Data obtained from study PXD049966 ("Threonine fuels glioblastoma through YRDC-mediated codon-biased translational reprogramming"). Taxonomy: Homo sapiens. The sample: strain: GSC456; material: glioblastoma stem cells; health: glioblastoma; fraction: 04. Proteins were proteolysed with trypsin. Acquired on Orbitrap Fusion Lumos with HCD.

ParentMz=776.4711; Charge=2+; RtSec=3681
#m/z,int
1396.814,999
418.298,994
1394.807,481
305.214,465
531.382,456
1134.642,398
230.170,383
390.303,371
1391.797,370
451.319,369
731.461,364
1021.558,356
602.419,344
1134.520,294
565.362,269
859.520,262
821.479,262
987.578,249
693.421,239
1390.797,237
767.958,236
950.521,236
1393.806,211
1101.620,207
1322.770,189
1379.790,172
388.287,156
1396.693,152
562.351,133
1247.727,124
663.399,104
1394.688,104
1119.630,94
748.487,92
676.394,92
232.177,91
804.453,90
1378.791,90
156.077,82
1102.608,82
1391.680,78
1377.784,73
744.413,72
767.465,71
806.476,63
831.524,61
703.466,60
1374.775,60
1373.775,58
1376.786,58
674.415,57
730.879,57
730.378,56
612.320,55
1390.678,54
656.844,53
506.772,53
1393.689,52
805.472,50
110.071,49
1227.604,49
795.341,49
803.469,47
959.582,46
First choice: [TMTpro]-LLAEQQNK[TMTpro]
Certainty: 0.99
Molecular formula: C56[13C]14H120N14[15N]4O20
Matched intensity: 53%
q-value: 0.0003
Measured neutral mass: 1550.928 Da
Peaks accounted for:
ion	m/z
intact tag	305.214
a1	390.303
b1	418.298
y1	451.319
b2	531.382
y2	565.362
b3	602.419
y3-NH3	676.394
y3	693.421
a4	703.466
b4	731.461
prec-H2O(2+)	767.465
prec-NH3(2+)	767.958
y4-H2O	803.469
y4-NH3	804.453
y4	821.479
a5	831.524
b5	859.520
y5	950.521
a6	959.582
b6	987.578
y6	1021.558
b7	1101.620
y7	1134.642